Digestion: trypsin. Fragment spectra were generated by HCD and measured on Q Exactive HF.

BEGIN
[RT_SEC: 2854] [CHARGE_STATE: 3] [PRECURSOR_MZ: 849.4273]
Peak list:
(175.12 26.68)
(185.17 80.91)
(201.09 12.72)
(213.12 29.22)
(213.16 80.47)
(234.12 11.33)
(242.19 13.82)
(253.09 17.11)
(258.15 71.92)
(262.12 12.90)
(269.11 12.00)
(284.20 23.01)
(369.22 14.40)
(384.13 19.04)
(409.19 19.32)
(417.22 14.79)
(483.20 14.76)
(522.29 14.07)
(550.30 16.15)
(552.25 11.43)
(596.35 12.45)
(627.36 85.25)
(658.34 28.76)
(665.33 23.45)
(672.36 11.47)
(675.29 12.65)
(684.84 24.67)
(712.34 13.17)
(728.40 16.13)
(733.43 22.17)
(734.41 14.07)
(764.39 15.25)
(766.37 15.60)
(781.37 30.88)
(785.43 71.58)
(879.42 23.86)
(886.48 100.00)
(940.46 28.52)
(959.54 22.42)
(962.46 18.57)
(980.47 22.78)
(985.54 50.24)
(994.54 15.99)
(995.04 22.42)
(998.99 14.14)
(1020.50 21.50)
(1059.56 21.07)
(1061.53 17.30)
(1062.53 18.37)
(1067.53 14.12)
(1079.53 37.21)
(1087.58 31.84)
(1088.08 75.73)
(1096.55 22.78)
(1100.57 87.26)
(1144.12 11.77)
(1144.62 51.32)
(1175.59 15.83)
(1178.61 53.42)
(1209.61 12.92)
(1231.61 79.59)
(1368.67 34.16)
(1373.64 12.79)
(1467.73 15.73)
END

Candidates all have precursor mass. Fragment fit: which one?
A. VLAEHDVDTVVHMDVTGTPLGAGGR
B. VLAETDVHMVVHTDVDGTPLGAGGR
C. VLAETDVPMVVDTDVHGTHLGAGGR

A = VLAEHDVDTVVHMDVTGTPLGAGGR.

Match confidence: 99%
Peak identities:
175.12  y1
185.17  a2
201.09  int. AE
213.16  b2
253.09  int. HD
258.15  int. VTG
269.11  int. HM
284.20  b3
384.13  int. HMD
417.22  y5
483.20  int. VHMD
550.30  b5
627.36  y7
658.34  b12(2+)
665.33  b6
684.84  y14(2+)
728.40  y8
764.39  b7
781.37  b14(2+)
785.43  y9
879.42  b8
886.48  y10
962.46  b9-H2O
980.47  b9
985.54  y11
998.99  y20(2+)
1061.53  b10-H2O
1062.53  b10-H2O isotope
1067.53  y21(2+)
1079.53  b10
1100.57  y12
1178.61  b11
1231.61  y13
1368.67  y14
1467.73  y15